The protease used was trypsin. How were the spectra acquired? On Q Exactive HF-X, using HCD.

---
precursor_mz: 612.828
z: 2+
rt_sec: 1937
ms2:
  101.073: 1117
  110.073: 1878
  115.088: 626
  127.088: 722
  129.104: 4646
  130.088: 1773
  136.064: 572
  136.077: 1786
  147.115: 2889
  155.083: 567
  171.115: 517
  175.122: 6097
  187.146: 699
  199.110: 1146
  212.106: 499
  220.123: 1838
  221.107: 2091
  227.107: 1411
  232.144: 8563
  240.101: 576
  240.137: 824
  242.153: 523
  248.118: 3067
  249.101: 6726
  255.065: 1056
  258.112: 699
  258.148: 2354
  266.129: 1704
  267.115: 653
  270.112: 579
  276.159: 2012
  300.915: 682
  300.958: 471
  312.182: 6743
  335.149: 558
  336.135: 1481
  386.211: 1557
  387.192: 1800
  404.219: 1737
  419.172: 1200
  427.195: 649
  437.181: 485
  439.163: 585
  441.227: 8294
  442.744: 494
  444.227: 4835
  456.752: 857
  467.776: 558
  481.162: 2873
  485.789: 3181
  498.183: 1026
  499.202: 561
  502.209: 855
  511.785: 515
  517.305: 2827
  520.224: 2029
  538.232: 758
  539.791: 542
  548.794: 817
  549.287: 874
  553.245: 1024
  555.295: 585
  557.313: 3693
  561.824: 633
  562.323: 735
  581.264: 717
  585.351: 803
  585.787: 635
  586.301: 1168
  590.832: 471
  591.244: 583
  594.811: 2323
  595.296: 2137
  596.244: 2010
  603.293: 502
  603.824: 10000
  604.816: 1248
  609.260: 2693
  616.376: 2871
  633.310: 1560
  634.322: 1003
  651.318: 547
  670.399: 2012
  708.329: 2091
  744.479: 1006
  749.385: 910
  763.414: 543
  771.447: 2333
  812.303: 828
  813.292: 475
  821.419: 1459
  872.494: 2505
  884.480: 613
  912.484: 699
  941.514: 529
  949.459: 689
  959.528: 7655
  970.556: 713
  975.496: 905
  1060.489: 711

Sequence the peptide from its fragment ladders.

The precursor is at m/z 612.828, its charge is 2+, and its neutral mass is 1223.641 Da.

y series read C-terminus first; origin at water plus a proton (19.018):
y1 175.122: +156.104 = R
y2 232.144: +57.022 = G
y4 444.227: +212.083 = maybe D + P; order not shown
y5 557.313: +113.086 = L/I
y6 670.399: +113.086 = L/I
y7 771.447: +101.048 = T
y8 872.494: +101.047 = T
y9 959.528: +87.034 = S
Between the last y ion and the whole peptide (MH+): 265.12 = maybe H + Q; order not shown

Partial sequence: [265.12 Da]STTLL[212.083 Da]GR. Leu and Ile weigh the same, so both are written L.

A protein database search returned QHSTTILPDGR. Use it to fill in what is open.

265.12: QH, 265.117 by calculation
212.083: PD, 212.080 by calculation
The whole peptide comes to 1223.626 Da, against 1223.641 measured.

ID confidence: firm, 99%
Assignments: a1 at 101.073, immonium H at 110.073, y1 at 175.122, y2 at 232.144, b2-H2O at 248.118, b2-NH3 at 249.101, b2 at 266.129, internal-PDG at 270.112, b3-H2O at 335.149, b3-NH3 at 336.135, b4-NH3 at 437.181, y4 at 444.227, b5-NH3 at 538.232, y10-H2O^2+ at 539.791, y10^2+ at 548.794, y5 at 557.313, precursor-H2O^2+ at 603.824, b6-NH3 at 651.318, y6 at 670.399, b7-H2O at 763.414, y7 at 771.447, y8 at 872.494, y9-H2O at 941.514, y9 at 959.528, b9-H2O at 975.496